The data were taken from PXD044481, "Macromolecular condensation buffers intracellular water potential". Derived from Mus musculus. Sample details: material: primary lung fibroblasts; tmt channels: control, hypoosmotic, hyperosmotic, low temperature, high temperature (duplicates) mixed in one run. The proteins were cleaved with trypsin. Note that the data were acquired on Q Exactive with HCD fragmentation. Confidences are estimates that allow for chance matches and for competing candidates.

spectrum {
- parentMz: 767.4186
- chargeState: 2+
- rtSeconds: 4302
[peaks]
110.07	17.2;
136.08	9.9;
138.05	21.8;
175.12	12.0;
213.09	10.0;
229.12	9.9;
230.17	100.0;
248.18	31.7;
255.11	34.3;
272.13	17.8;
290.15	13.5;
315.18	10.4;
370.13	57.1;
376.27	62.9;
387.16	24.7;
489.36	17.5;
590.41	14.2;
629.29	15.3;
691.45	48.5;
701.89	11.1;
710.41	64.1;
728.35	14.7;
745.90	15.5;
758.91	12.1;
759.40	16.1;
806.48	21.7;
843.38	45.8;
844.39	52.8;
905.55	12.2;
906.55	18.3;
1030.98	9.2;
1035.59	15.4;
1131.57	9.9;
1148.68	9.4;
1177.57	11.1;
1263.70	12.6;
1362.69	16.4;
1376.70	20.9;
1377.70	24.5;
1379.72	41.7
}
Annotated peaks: 376.27: y1 +K[+229.1629] | 489.36: y2 +L | 590.41: y3 +T | 691.45: y4 +T | 806.48: y5 +D | 905.55: y6 +V | 272.13: b2 +DR | 387.16: b3 +D | 629.29: b5 +LE | 728.35: b6 +V | 843.38: b7 +D | 255.11: b2-NH3 | 370.13: b3-NH3 | 229.12: internal DL | 230.17: tag ion
Leading candidate: DRDLEVDTTLK[+229.1629] (99%)
Modifications: a TMT 6/10/11-plex tag on K11; Monoisotopic mass: 1532.8249 Da; Precursor mass error: -1.5 ppm; Explained intensity: 50%; Backbone bonds with an ion: 8 of 10; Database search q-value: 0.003; Organism: Mus musculus